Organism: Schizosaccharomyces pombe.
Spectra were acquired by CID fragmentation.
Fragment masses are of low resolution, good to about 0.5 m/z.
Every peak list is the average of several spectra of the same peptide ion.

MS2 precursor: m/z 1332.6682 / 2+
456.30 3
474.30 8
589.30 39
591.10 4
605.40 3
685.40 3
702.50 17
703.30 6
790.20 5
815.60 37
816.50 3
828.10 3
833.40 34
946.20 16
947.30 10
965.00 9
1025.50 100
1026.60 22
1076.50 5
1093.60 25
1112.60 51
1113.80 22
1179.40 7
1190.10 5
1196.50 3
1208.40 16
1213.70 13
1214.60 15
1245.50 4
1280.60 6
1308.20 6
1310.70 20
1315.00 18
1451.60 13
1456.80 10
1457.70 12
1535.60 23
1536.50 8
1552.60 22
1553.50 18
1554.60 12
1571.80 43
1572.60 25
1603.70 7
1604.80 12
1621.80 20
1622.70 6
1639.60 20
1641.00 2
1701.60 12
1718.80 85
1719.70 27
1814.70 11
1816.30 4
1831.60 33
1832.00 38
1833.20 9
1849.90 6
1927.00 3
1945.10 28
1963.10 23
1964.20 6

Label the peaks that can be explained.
{"y4-H2O": 456.30, "y4": 474.30, "y5": 589.30, "y6-NH3": 685.40, "y6": 702.50, "y7": 815.60, "b7": 833.40, "b8": 946.20, "b8 iso1": 947.30, "y9": 1025.50, "y9 iso1": 1026.60, "b9-NH3": 1076.50, "b9": 1093.60, "y10": 1112.60, "y11-NH3": 1196.50, "b10": 1208.40, "y11": 1213.70, "y12-NH3": 1310.70, "b12": 1451.60, "y13": 1456.80, "b13-NH3": 1535.60, "b13-NH3 iso1": 1536.50, "b13": 1552.60, "b13 iso1": 1553.50, "y14": 1571.80, "b14-H2O": 1621.80, "b14": 1639.60, "y15": 1718.80, "y15 iso1": 1719.70, "y16": 1832.00, "y16 iso1": 1833.20, "b16": 1849.90, "y17-H2O": 1927.00, "y17": 1945.10, "b17": 1963.10, "b17 iso1": 1964.20}

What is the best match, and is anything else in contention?
#1 IEDAQYILFDENTSPILIDEPTK | 99%